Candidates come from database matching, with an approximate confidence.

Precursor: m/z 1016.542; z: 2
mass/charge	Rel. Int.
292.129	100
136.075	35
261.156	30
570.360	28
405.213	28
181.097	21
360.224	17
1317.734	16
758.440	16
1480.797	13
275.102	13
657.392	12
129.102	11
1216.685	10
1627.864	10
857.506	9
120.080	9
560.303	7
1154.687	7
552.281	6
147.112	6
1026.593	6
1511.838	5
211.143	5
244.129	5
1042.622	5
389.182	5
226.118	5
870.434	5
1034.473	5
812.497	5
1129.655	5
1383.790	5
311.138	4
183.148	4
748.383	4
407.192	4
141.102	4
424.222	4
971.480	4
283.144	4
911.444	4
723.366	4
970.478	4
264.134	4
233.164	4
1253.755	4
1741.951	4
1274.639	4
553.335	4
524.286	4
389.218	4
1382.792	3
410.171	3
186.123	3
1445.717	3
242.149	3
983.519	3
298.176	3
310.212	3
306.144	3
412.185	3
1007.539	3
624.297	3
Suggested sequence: YQIFYTSSK[Carbamidomethyl]VTSPIVNK
Match probability: 90%
Backbone bonds with an ion: 14 of 16
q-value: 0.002
Measured neutral mass: 2031.069 Da
Ion assignments:
120.080 → Imm-F
129.102 → y1-H2O+
136.075 → Imm-Y
147.112 → y1+
183.148 → internal-PI-CO
211.143 → internal-PI
242.149 → internal-QI
244.129 → y2-NH3+
261.156 → y2+
264.134 → a2+
275.102 → b2-NH3+
283.144 → internal-FY-CO
292.129 → b2+
298.176 → internal-SPI
310.212 → internal-PIV
311.138 → internal-FY
360.224 → y3+
389.218 → internal-QIF
405.213 → b3+
412.185 → internal-FYT
424.222 → internal-IFY
524.286 → a4+
552.281 → b4+
553.335 → y5-NH3+
570.360 → y5+
657.392 → y6+
758.440 → y7+
857.506 → y8+
1007.539 → p-H2O++
1042.622 → y9+
1129.655 → y10+
1216.685 → y11+
1274.639 → b10+
1317.734 → y12+
1480.797 → y13+
1627.864 → y14+

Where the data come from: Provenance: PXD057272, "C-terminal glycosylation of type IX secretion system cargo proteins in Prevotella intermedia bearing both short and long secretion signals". Species sampled: Prevotella intermedia ATCC 25611 = DSM 20706. Sample details: strain: ATCC 25611; medium: brain-heart infusion and tryptic soy broth with hemin, vitamin K and cysteine; time: 24 h growth. The proteins had been digested by trypsin. Measured on Orbitrap Fusion Lumos.